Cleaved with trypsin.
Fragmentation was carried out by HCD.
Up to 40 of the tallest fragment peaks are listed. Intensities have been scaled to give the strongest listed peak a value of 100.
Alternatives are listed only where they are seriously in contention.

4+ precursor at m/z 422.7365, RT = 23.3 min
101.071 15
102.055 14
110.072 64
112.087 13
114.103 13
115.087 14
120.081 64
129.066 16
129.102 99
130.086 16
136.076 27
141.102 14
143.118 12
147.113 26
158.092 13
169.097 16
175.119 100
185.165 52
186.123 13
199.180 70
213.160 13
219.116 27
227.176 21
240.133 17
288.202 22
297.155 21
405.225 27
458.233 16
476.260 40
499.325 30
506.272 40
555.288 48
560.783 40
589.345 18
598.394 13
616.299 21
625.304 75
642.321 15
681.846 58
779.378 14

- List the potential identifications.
  VLLLEANRHSPGPER
Match confidence: 99%

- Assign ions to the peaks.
  102.055: imm. E, 110.072: imm. H, 112.087: imm. R-17, 158.092: y(1)-17, 175.119: y(1), 185.165: a(2), 199.180: internal-LL-28, 213.160: b(2), 227.176: internal-LL, 458.233: y(4), 555.288: y(5), 560.783: y(10)^2+, 616.299: y(11)-18^2+, 625.304: y(11)^2+, 642.321: y(6), 681.846: y(12)^2+, 779.378: y(7)